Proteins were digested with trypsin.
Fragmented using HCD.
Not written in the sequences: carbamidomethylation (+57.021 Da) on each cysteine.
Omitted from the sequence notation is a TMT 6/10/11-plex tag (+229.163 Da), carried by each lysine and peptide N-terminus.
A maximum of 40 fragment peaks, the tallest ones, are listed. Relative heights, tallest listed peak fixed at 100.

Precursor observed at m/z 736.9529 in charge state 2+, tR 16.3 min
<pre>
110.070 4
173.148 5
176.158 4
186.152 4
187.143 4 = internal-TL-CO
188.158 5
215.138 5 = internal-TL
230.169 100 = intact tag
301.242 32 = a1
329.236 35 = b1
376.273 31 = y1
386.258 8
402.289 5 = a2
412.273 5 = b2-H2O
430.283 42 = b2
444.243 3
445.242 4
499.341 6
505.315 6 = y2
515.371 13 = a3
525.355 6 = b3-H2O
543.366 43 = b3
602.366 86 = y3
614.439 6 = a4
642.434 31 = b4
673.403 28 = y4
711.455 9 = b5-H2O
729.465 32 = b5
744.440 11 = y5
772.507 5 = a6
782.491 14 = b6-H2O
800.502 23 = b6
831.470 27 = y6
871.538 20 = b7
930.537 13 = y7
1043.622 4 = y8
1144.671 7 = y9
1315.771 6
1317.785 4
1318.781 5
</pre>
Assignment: VTLVSAAPEK, confident
Molecular formula: C61[13C]8H119N13[15N]2O19 | Precursor error: -7.0 ppm | Matched intensity: 92% | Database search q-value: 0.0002 | Observed mass: 1471.891 Da